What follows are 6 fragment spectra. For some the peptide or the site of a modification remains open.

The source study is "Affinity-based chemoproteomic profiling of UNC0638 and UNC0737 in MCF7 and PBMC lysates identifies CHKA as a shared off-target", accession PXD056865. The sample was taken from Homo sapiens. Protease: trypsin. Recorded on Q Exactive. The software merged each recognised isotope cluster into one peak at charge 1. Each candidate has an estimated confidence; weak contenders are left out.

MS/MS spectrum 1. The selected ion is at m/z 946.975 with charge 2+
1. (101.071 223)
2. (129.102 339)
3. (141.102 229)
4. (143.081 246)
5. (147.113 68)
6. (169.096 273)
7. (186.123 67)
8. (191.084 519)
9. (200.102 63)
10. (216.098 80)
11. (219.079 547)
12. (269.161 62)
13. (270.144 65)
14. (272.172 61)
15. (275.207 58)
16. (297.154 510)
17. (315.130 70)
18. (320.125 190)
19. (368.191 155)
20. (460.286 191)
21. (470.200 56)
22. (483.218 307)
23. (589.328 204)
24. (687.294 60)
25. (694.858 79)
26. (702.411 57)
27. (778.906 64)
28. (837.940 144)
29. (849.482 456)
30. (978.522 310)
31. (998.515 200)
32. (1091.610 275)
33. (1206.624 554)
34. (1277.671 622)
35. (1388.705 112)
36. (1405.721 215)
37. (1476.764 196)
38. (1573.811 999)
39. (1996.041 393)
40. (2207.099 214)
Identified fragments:
147.113 → y1 +K
275.207 → y2 +K
460.286 → y4 +NA
589.328 → y5 +E
702.411 → y6 +L
849.482 → y7 +F
978.522 → y8 +E
1091.610 → y9 +L
1206.624 → y10 +D
1277.671 → y11 +A
1405.721 → y12 +Q
1476.764 → y13 +A
1573.811 → y14 +P
837.940 → y15++ +T
219.079 → b2 +SM
320.125 → b3 +T
129.102 → y1-H2O
1388.705 → y12-NH3
694.858 → y12-NH3++
778.906 → y14-NH3++
470.200 → b5-H2O
191.084 → a2
141.102 → internal PA-CO
169.096 → internal PA
200.102 → internal AQ
270.144 → internal TPA
297.154 → internal PAQ
315.130 → internal QAD
368.191 → internal PAQA
483.218 → internal PAQAD
101.071 → Imm-Q
Top hit: SMTPAQADLEFLENAKK (prob. 0.99)
PTMs: none
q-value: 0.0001
From protein: Protein 4.1 (EPB41, P11171)
Location: 376-392
Organism: Homo sapiens

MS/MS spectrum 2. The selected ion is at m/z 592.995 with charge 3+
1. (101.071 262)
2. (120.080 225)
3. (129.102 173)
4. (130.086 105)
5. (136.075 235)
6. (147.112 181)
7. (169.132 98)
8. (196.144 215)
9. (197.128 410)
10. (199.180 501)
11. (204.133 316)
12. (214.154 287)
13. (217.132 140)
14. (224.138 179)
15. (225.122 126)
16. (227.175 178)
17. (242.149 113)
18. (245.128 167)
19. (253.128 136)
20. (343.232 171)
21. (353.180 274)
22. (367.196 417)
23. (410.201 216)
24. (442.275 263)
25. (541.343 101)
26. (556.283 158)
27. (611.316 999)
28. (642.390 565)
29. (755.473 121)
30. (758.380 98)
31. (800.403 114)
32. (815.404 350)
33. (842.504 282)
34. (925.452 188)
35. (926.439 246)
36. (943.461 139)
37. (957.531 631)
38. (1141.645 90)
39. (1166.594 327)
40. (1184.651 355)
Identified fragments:
147.112 → y1 +K
343.232 → y3 +PV
227.175 → b2 +IL
129.102 → y1-H2O
130.086 → y1-NH3
957.531 → y8-NH3
199.180 → a2
101.071 → Imm-Q
120.080 → Imm-F
136.075 → Imm-Y
Top hit: ILYFHENQLIYPVK (prob. 0.60); other (prob. 0.40)

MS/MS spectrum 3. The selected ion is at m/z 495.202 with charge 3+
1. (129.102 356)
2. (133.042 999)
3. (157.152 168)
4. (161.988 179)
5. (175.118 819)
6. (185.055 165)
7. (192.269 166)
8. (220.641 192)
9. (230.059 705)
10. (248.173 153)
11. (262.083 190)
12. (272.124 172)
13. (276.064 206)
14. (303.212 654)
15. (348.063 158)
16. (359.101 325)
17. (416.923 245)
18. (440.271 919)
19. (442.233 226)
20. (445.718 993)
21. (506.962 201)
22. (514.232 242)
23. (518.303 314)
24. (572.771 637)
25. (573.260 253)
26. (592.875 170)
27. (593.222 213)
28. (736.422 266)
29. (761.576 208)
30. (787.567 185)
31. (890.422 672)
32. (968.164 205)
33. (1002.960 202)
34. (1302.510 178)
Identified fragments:
175.118 → y1 +R
303.212 → y2 +K
440.271 → y3 +H
220.641 → y3++
276.064 → b2 +C[Carbamidomethyl]D
736.422 → y6-CH4SO
359.101 → b3-H2O
133.042 → a1
Top hit: C[Carbamidomethyl]DTC[Carbamidomethyl]M[Oxidation]M[Oxidation]NVHKR (prob. 0.90)
PTMs: carbamidomethylation on C1, carbamidomethylation on C4, oxidation on M5 and oxidation on M6
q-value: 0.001
From protein: Protein kinase C beta type (PRKCB, P05771)
Location: 132-142
Organism: Homo sapiens

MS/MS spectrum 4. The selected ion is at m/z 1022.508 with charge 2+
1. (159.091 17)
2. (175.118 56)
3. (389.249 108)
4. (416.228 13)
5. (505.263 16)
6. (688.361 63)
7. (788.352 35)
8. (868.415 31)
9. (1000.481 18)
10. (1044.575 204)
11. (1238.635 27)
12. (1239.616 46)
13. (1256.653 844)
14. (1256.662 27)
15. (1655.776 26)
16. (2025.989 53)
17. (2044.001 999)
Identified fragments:
175.118 → y1 +R
389.249 → y3 +TL
688.361 → y6 +PSD
1044.575 → y9 +SLR
1256.662 → y11 +PD
788.352 → b8
1238.635 → y11-H2O
2044.001 → parent
159.091 → Imm-W
Top hit: VTGWGATDPDSLRPSDTLR (prob. 0.90)
PTMs: none
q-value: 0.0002
From protein: Granzyme K (GZMK, P49863)
Location: 151-169
Organism: Homo sapiens

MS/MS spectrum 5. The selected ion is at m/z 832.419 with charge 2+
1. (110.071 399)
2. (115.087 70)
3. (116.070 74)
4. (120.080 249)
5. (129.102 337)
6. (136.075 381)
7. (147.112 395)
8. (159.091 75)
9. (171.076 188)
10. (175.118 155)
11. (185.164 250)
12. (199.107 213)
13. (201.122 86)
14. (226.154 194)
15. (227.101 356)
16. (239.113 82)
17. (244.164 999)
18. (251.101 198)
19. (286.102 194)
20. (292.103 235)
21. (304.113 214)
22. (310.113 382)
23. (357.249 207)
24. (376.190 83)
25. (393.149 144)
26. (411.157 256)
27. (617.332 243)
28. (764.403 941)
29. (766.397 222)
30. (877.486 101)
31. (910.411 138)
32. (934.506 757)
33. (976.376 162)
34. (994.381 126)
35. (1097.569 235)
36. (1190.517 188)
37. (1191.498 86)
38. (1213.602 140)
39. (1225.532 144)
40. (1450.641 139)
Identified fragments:
147.112 → y1 +K
244.164 → y2 +P
357.249 → y3 +L
310.113 → b3 +GDH
411.157 → b4 +T
994.381 → b9
129.102 → y1-H2O
226.154 → y2-H2O
292.103 → b3-H2O
393.149 → b4-H2O
976.376 → b9-H2O
1190.517 → b11-H2O
201.122 → internal TV
239.113 → internal HT
251.101 → internal SY
110.071 → Imm-H
120.080 → Imm-F
136.075 → Imm-Y
Top hit: GDHTFADSYITVLPK (prob. 0.90)
PTMs: none
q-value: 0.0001
From protein: Membrane-associated phosphatidylinositol transfer protein 2 (PITPNM2, Q9BZ72)
Location: 1089-1103
Organism: Homo sapiens

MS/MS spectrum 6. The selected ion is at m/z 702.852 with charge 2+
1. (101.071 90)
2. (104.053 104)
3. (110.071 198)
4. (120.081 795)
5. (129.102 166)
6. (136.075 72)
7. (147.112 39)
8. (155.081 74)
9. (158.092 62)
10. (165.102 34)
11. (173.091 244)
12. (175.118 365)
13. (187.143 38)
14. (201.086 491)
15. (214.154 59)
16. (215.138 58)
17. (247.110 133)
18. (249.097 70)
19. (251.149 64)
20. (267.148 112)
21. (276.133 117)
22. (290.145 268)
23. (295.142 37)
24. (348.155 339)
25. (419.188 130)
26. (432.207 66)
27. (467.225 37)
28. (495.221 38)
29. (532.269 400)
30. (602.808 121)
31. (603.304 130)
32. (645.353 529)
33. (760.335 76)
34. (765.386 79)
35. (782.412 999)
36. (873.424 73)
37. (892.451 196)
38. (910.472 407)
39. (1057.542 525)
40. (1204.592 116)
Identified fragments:
175.118 → y1 +R
290.145 → y2 +D
419.188 → y3 +E
532.269 → y4 +I
645.353 → y5 +L
782.412 → y6 +H
910.472 → y7 +Q
1057.542 → y8 +F
1204.592 → y9 +F
602.808 → y9++
201.086 → b2 +AE
348.155 → b3 +F
495.221 → b4 +F
760.335 → b6 +QH
873.424 → b7 +L
158.092 → y1-NH3
765.386 → y6-NH3
892.451 → y7-H2O
173.091 → a2
467.225 → a4
251.149 → internal HL
267.148 → internal FF-CO
276.133 → internal FQ
295.142 → internal FF
101.071 → Imm-Q
110.071 → Imm-H
120.081 → Imm-F
Top hit: AEFFQHLIEDR (prob. 0.99)
PTMs: none
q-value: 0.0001
From protein: Protein transport protein Sec24B (SEC24B, O95487)
Location: 1238-1248
Organism: Homo sapiens